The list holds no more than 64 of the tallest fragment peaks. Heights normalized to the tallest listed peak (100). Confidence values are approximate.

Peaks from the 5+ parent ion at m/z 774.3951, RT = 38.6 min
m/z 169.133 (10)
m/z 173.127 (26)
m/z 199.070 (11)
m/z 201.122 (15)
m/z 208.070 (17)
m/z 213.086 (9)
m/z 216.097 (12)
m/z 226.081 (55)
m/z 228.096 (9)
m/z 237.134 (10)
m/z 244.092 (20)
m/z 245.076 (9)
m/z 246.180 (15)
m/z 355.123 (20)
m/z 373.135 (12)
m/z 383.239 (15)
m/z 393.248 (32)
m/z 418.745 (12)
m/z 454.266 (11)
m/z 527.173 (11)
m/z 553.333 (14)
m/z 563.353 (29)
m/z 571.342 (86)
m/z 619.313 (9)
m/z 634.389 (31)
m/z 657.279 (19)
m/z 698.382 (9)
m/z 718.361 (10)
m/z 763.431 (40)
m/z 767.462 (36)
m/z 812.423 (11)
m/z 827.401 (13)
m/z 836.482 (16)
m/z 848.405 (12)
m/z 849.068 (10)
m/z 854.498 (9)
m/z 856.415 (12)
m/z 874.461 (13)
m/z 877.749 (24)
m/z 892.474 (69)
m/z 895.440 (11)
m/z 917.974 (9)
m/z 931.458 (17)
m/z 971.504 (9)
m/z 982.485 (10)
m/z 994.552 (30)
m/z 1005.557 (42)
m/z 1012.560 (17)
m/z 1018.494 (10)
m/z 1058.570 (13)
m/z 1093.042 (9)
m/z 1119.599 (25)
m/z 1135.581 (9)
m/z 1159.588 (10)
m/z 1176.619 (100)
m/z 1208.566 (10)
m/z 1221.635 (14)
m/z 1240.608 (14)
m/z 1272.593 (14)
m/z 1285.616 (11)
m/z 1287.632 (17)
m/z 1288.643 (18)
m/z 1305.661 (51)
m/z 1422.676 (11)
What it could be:
1) KLESLPVSASILSPDM(ox)KIEDYIHYLNLM(ox)HDVHK - probable
PTMs: oxidation on M16 and oxidation on M28 | Formula: C173H275N43O53S2 | Monoisotopic mass: 3866.9587 Da | Precursor mass error: -5.1 ppm | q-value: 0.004 | Source protein: Heme oxygenase (Fjoh_3937, A5FCX1) | Protein positions: 27-59 | Stretches of unproven order: K1-L5, P6-V7, A9-S10, I11-S13, P14-I22, Y24-N26, L27-D30, V31-K33
Marked peaks:
m/z 169.133 (10) ?
m/z 173.127 (26) ?
m/z 199.070 (11) ?
m/z 201.122 (15) ?
m/z 208.070 (17) ?
m/z 213.086 (9) ?
m/z 216.097 (12) ?
m/z 226.081 (55) ?
m/z 228.096 (9) ?
m/z 237.134 (10) ?
m/z 244.092 (20) ?
m/z 245.076 (9) ?
m/z 246.180 (15) ?
m/z 355.123 (20) ?
m/z 373.135 (12) ?
m/z 383.239 (15) y3
m/z 393.248 (32) ?
m/z 418.745 (12) b8-H2O^2
m/z 454.266 (11) b9-H2O^2
m/z 527.173 (11) ?
m/z 553.333 (14) b5-H2O
m/z 563.353 (29) ?
m/z 571.342 (86) b5
m/z 619.313 (9) ?
m/z 634.389 (31) ?
m/z 657.279 (19) ?
m/z 698.382 (9) ?
m/z 718.361 (10) y6-CH4SO
m/z 763.431 (40) ?
m/z 767.462 (36) b7
m/z 812.423 (11) ?
m/z 827.401 (13) ?
m/z 836.482 (16) b8-H2O
m/z 848.405 (12) y20^3
m/z 849.068 (10) ?
m/z 854.498 (9) b8
m/z 856.415 (12) ?
m/z 874.461 (13) ?
m/z 877.749 (24) ?
m/z 892.474 (69) ?
m/z 895.440 (11) y7
m/z 917.974 (9) ?
m/z 931.458 (17) ?
m/z 971.504 (9) ?
m/z 982.485 (10) ?
m/z 994.552 (30) b10-H2O
m/z 1005.557 (42) ?
m/z 1012.560 (17) b10
m/z 1018.494 (10) ?
m/z 1058.570 (13) y9-CH4SO
m/z 1093.042 (9) ?
m/z 1119.599 (25) ?
m/z 1135.581 (9) ?
m/z 1159.588 (10) ?
m/z 1176.619 (100) ?
m/z 1208.566 (10) ?
m/z 1221.635 (14) y10-CH4SO
m/z 1240.608 (14) ?
m/z 1272.593 (14) ?
m/z 1285.616 (11) y10
m/z 1287.632 (17) ?
m/z 1288.643 (18) ?
m/z 1305.661 (51) ?
m/z 1422.676 (11) y11

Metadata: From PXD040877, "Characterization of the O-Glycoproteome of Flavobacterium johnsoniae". The sample was obtained from Flavobacterium johnsoniae UW101. The sample: strain: UW101; material: soluble fraction; extract: SDS-PAGE gel bands, trypsin digest. The proteins underwent trypsin digestion. Spectrometer: Orbitrap Fusion Lumos.